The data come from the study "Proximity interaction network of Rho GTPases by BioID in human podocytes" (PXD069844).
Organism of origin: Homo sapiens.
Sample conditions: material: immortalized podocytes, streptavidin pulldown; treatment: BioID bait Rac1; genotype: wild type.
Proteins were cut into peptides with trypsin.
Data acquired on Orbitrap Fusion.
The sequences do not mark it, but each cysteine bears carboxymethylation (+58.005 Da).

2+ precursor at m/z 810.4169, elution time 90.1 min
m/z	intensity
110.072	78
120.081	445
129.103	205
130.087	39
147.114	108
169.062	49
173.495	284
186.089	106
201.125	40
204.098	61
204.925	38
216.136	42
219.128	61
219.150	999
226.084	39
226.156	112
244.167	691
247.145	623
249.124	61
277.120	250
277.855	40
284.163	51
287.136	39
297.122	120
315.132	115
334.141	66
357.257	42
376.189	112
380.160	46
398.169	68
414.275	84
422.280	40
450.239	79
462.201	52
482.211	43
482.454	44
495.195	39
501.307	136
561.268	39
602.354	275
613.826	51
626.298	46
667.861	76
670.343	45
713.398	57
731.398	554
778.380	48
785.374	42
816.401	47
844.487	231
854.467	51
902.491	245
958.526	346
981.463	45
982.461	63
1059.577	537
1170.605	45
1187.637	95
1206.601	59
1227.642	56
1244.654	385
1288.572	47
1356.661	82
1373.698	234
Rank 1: VFEGQTNIETSGLPK, 99%
Mods: none
Molecular formula: C71H114N18O25
Theoretical neutral mass: 1618.8203 Da
Share of listed intensity explained: 77%
Cleavages seen: 12 of 14
From protein: SH3 domain-containing protein 19 (SH3D19, Q5HYK7)
Observed mass: 1618.819 Da
Order taken from the database: V1-F2, G12-L13
Fragment ions: 219.15 a2, 244.17 y2, 247.15 b2, 731.40 y7, 1059.58 y10, 120.08 F immonium, 1244.65 y12, 958.53 y9, 602.35 y6, 277.12 internal-FE, 1373.70 y13, 844.49 y8, 129.10 y1-H2O, 501.31 y5, 297.12 internal-EGQ-H2O, 315.13 internal-EGQ, 226.16 y2-H2O, 376.19 b3, 147.11 y1, 186.09 internal-GQ, 1187.64 y11, 414.28 y4, 1356.66 y13-NH3, 334.14 internal-FEG, 249.12 internal-FE-CO, 462.20 internal-FEGQ, 613.83 y12-H2O²⁺, 1170.61 y11-NH3, 130.09 y1-NH3, 287.14 internal-GQT, 561.27 b5